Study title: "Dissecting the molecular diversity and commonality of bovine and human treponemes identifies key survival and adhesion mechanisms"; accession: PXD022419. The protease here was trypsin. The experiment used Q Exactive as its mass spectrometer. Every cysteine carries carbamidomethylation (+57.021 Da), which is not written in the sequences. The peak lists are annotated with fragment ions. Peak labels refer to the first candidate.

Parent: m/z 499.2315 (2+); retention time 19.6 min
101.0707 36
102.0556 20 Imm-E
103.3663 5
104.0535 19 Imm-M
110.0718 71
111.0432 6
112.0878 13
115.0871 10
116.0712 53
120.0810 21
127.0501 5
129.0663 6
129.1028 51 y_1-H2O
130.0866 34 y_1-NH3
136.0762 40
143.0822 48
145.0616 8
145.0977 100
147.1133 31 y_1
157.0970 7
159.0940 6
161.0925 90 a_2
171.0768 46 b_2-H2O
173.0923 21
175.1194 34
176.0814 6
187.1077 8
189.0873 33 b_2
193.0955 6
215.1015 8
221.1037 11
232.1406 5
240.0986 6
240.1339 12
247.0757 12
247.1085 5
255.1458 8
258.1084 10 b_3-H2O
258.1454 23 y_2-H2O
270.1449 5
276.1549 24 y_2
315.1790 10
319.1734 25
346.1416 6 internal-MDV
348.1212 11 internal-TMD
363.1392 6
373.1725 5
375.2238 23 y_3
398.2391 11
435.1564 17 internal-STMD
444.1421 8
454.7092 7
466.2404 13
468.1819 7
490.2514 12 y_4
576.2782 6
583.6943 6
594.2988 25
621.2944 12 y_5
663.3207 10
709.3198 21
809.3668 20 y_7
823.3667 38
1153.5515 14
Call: TSSTMDVEK (99%)
PTMs: none; Chemical formula: C39H68N10O18S; Precursor mass error: +5.1 ppm; Backbone bonds with an ion: 6 of 8; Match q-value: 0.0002; Protein match: Electron transfer flavoprotein subunit alpha (HMPREF9195_00090, A0AA87NNY1); Protein positions: 147-155; Neutral mass: 996.448 Da; Order taken from the database: T1-S2, S3-T4
Likely also present: TANDQFSGR [z=2] - b_2 at 173.0923 | y_1 at 175.1194 | y_2 at 232.1406 | y_3 at 319.1734 | y_4 at 466.2404 | y_5 at 594.2988 | y_7 at 823.3667